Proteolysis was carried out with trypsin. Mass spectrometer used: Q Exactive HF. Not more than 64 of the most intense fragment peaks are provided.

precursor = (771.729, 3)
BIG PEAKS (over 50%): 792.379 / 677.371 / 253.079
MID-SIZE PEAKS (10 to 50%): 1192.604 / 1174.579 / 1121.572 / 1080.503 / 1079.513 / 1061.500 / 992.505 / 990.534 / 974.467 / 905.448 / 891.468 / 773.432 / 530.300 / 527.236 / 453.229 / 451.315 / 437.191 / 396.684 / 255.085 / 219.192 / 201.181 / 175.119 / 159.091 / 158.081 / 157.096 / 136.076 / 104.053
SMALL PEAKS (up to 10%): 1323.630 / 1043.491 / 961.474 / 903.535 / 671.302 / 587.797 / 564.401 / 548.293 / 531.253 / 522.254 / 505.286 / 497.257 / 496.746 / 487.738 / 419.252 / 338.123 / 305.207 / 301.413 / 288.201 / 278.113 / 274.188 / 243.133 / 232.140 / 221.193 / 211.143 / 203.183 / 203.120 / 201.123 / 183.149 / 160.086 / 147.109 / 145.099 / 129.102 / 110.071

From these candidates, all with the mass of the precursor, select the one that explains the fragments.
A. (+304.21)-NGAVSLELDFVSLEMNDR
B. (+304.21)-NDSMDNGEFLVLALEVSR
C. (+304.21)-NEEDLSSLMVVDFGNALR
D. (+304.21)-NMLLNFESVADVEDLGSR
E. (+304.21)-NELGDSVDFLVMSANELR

The answer is C. The b and y ions that match come to 2 for A, 2 for B, 13 for C, 3 for D and 4 for E.

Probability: 0.99
Labelled peaks: {"y1 +R": 175.119, "y2 +L": 288.201, "y5 +GNA": 530.300, "y6 +F": 677.371, "y8 +VD": 891.468, "y9 +V": 990.534, "y10 +M": 1121.572, "b1 +(+304.21)-N": 419.252, "b2 +E": 548.293, "b5 +EDL": 905.448, "b7 +SS": 1079.513, "b8 +L": 1192.604, "b9 +M": 1323.630, "b6-H2O": 974.467, "b7-H2O": 1061.500, "b8-H2O": 1174.579, "int LS": 201.123, "immonium M": 104.053}